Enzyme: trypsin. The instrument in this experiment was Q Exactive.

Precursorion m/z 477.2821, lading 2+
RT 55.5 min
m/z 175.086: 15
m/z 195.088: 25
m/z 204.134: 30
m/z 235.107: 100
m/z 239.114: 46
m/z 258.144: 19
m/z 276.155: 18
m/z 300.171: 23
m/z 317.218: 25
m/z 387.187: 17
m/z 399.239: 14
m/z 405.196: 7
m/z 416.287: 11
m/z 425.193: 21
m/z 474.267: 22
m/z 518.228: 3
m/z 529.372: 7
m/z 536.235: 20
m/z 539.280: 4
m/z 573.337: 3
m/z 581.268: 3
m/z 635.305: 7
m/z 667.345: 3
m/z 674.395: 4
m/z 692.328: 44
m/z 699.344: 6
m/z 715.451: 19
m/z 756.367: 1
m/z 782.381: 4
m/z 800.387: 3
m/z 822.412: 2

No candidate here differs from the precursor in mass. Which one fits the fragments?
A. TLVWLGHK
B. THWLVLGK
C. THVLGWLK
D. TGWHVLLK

The answer is B, THWLVLGK. Totals of matched b and y ions: 0 for A, 7 for B, 2 for C and 0 for D.

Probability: 0.99
Peaks accounted for: 204.134 y2+, 239.114 b2+, 317.218 y3+, 399.239 internal WLV, 416.287 y4+, 425.193 b3+, 529.372 y5+, 715.451 y6+